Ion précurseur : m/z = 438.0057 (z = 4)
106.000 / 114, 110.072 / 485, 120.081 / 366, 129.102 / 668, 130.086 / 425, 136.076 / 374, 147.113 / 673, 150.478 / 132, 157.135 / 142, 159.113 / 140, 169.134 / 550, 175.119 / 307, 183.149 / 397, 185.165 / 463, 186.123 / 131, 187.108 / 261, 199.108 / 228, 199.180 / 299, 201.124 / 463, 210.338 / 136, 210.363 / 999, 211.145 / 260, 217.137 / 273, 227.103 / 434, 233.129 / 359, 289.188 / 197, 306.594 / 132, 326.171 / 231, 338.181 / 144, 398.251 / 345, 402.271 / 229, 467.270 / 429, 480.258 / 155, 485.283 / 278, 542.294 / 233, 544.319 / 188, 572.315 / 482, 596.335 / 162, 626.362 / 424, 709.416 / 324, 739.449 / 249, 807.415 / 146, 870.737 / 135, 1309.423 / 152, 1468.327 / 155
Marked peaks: 147.113: y_1; 289.188: y_3; 402.271: y_4; 626.362: y_6; 739.449: y_7; 398.251: b_4; 485.283: b_5; 572.315: b_6; 129.102: y_1-H2O; 130.086: y_1-NH3; 201.124: y_2-NH3; 467.270: b_5-H2O; 544.319: a_6; 326.171: internal PEV; 338.181: internal ISH; 110.072: H immonium
First choice: RLAGSSPEVLISHIAAK
Match probability: 0.99
Modifications: none
Molecular formula: C77H133N23O23
Theoretical neutral mass: 1747.9945 Da
Species: Bacillus subtilis
Precursor neutral mass: 1747.994 Da

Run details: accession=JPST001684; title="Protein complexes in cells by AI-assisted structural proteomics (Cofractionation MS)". This sample is of Bacillus subtilis subsp. subtilis str. 168 origin. Experimental condition: strain: 168. Proteins were proteolysed with trypsin. Run on Q Exactive.